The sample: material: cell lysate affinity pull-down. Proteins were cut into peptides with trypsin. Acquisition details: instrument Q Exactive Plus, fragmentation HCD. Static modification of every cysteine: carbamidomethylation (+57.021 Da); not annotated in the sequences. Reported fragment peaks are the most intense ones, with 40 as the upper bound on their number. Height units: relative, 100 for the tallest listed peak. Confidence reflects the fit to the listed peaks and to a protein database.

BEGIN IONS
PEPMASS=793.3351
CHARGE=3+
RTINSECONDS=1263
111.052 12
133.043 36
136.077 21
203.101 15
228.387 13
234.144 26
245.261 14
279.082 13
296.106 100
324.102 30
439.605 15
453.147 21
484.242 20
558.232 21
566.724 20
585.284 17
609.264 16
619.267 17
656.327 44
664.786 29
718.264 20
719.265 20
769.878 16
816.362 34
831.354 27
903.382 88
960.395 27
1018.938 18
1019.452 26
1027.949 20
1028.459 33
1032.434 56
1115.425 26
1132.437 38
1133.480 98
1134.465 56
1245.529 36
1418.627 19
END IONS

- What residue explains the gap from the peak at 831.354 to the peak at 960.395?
  The residue matching the gap of 129.041 is glutamate (E), residue mass 129.043.

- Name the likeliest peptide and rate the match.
  CYEAGHLEN(+0.98)GITESCATSYSK
Chance of being right: 95%
Next best: none found

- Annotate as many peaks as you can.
  y2 (234.144); y4 (484.242); y5 (585.284); y6 (656.327); y7 (816.362); y8 (903.382); y9 (1032.434); y10 (1133.480); y13 (1418.627); y19^2 (1027.949); b2 (324.102); b3 (453.147); b6 (718.264); b7 (831.354); b8 (960.395); b10 (1132.437); b10^2 (566.724); b11 (1245.529); y10-18^2 (558.232); y19-18^2 (1018.938); y19-17^2 (1019.452); b10-17 (1115.425); b12-18^2 (664.786); a1 (133.043); a2 (296.106); imm Y (136.077); y19^2 isotope (1028.459)

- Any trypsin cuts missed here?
  None were missed.

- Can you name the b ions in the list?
  b2, b3, b6, b7, b8, b10 and b11.